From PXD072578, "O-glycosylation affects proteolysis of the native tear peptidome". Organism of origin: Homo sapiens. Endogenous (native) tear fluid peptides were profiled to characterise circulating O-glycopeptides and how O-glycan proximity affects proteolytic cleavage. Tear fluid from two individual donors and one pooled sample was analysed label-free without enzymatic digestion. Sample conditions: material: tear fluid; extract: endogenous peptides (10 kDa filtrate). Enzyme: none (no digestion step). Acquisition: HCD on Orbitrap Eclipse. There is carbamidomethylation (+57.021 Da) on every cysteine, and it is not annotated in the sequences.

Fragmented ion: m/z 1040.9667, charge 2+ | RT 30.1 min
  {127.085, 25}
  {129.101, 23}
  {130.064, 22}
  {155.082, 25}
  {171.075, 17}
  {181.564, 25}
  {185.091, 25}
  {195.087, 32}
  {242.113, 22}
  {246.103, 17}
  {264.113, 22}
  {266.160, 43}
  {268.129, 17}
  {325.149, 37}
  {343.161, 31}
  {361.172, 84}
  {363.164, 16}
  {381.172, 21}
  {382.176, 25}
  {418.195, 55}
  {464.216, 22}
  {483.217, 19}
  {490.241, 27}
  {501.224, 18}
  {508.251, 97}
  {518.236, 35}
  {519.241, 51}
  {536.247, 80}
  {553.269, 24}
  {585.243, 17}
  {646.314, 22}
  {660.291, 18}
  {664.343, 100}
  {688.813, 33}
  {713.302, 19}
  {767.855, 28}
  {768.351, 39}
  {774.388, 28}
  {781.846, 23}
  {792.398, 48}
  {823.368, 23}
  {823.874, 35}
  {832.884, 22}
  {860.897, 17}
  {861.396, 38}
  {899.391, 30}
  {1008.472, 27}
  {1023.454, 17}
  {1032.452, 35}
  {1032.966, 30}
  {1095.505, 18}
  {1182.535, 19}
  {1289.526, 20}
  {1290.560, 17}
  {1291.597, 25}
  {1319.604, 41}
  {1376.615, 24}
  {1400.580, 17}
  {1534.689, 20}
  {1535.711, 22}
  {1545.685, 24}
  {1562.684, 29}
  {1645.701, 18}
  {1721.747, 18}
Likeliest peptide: [-17.0265]-QVSTHKQSESSHGWTGPSTG
P(correct): 99%
Molecular formula: C87H129N27O33
Theoretical neutral mass: 2079.9246 Da
Protein match: Filaggrin (FLG, P20930)
Residues: 796-815
Taxon: Homo sapiens
Observed mass: 2079.919 Da
Order not shown by the fragments: Q1-H5, S8-E9, P17-G20
Ion assignments:
- 664.343: b6
- 508.251: a5
- 361.172: y4
- 536.247: b5
- 418.195: y5
- 519.241: y6
- 792.398: b7
- 266.160: int(HK)
- 1319.604: b12
- 823.874: b15-17^2
- 1032.452: precursor-17^2
- 518.236: b5-18
- 688.813: b13^2
- 195.087: int(HG)
- 343.161: y4-18
- 899.391: y9
- 1562.684: b14
- 774.388: b7-18
- 1008.472: b9
- 1291.597: a12
- 127.085: int(GP-28)
- 185.091: int(PS)
- 155.082: int(GP)
- 1376.615: b13
- 1545.685: y15
- 781.846: b14^2
- 823.368: b15-18^2
- 242.113: int(GPS)
- 832.884: y16-18^2
- 381.172: b4-18
- 1289.526: y13
- 1182.535: b11
- 501.224: y6-18
- 660.291: b12^2
- 1095.505: b10
- 860.897: b16^2
- 1400.580: y14-17